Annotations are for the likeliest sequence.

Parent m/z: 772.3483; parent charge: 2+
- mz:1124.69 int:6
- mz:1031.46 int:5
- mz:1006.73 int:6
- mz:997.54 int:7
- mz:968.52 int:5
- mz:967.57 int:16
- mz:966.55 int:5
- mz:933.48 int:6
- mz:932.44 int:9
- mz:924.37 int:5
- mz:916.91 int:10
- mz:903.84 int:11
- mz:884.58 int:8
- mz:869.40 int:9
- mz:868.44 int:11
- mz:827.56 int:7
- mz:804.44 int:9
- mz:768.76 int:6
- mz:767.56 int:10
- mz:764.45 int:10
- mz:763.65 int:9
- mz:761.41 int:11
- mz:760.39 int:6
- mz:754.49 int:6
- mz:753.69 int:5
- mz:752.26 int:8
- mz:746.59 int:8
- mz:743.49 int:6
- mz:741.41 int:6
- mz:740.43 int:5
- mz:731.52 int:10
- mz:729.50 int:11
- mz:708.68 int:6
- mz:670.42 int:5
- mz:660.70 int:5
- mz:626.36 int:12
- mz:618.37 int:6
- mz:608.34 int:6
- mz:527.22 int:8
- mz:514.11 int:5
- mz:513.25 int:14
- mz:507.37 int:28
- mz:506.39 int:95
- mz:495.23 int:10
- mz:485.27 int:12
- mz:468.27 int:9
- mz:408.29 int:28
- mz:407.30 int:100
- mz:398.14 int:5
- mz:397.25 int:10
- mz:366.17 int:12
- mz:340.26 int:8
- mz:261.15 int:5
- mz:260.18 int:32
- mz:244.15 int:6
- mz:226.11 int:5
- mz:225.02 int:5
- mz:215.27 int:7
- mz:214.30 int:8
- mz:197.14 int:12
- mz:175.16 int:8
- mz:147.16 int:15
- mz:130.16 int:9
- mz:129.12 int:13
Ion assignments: y1 = 175.16, y5 = 760.39, y7 = 932.44, b5 = 513.25, y3-NH3 = 468.27, b2-NH3 = 225.02, b3-NH3 = 340.26, b4-NH3 = 397.25, b5-H2O = 495.23, a2 = 214.30, y3 or a5 = 485.27, p-H2O^2 = 763.65, b5+i = 514.11, y7+i = 933.48
Best match: QLDGVVGDM[+15.9949]QM[+15.9949]YR 99%
PTMs: oxidation on M9 and oxidation on M11
Precursor mass error: +0.9 ppm
Explained intensity: 16%
Backbone bonds with an ion: 4 of 12
Protein match: Uncharacterized protein (TGME49_217680, S8EUV4)
Protein positions: 341-353
Taxon: Toxoplasma gondii
Measured neutral mass: 1542.682 Da

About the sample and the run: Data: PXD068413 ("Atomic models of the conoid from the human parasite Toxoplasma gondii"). The sample derives from Toxoplasma gondii. The enzyme used for digestion was trypsin. For these measurements the instrument was Orbitrap Eclipse. The fragment scans are low resolution (about ±0.5 m/z).